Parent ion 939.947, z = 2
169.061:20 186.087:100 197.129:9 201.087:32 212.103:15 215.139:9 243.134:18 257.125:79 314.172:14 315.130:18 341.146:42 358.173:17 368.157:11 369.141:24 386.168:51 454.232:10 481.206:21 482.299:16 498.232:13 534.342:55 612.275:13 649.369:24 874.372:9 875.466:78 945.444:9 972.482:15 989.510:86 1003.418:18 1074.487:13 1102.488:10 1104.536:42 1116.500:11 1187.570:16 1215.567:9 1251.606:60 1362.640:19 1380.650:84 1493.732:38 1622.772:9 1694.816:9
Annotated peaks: 186.087 (b2); 989.510 (y8); 1380.650 (y11); 257.125 (b3); 875.466 (y7); 1251.606 (y10); 534.342 (y4); 386.168 (b4); 341.146 (internal NPE); 1104.536 (y9); 1493.732 (y12); 201.087 (internal AE); 369.141 (b4-NH3); 649.369 (y5); 169.061 (b2-NH3); 1362.640 (y11-H2O); 243.134 (internal EI); 315.130 (internal NAE); 358.173 (a4); 972.482 (y8-NH3); 212.103 (internal NP); 314.172 (internal AEI); 498.232 (internal PEDR); 368.157 (b4-H2O); 215.139 (internal EI-CO); 1622.772 (y13)
Candidate: ANAEIEFDNPEDRVLF
Confidence: firm
Mods: none
Calculated monoisotopic mass: 1877.8796 Da
Backbone bonds with an ion: 10 of 15
From protein: Protein BCCIP homolog (ZK1127.4, Q23402)
Species: Caenorhabditis elegans
Neutral mass: 1877.879 Da
Order not fixed by the main ion series: A1-N2, P10-E11, R13-F16

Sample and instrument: Species: Caenorhabditis elegans. The protease here was chymotrypsin.